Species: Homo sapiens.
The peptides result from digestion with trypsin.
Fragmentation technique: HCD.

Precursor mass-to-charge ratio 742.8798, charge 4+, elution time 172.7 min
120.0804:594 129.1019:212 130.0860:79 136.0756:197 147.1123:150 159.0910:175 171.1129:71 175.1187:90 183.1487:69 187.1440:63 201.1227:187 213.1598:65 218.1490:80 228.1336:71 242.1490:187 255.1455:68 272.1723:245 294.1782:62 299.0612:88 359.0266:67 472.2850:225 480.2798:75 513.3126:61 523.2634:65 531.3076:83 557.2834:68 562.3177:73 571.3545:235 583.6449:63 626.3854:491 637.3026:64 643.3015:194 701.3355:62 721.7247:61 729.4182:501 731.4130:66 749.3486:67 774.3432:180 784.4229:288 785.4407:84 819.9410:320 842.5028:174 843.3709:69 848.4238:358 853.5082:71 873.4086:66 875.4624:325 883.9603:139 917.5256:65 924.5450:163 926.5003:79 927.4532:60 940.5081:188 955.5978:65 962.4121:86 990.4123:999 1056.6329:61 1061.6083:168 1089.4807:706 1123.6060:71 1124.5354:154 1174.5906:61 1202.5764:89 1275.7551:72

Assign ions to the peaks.
y1 +K 147.1123 | y2 +A 218.1490 | y6 626.3854 | y8 +NL 853.5082 | y9 +A 924.5450 | y10 +H 1061.6083 | y10^2 531.3076 | y12 +TL 1275.7551 | y14^2 +YE 784.4229 | y15^2 +A 819.9410 | y16^2 +Q 883.9603 | y17^2 +I 940.5081 | b5 643.3015 | b6 +M 774.3432 | b8 +SE 990.4123 | b9 +V 1089.4807 | b10 +I 1202.5764 | b12^2 +QA 701.3355 | y1-H2O 129.1019 | y1-NH3 130.0860 | y2-NH3 201.1227 | y16-NH3^2 875.4624 | b7-H2O 843.3709 | a8 962.4121 | VI internal 213.1598 | NL internal 228.1336 | IQ internal 242.1490 | PPTLA internal 480.2798 | imm F 120.0804 | imm Y 136.0756

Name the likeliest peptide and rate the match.
(-17.03)-QRPMFMSEVIQAYETLHANLPPTLAK
How sure: 99%

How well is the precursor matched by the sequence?
The calculated m/z is 742.8819, so the error is -2.9 ppm.

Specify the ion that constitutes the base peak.
At m/z 990.4123: b8, corresponding to the first 8 residues (QRPMFMSE), charge 1+.

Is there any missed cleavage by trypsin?
Zero missed sites.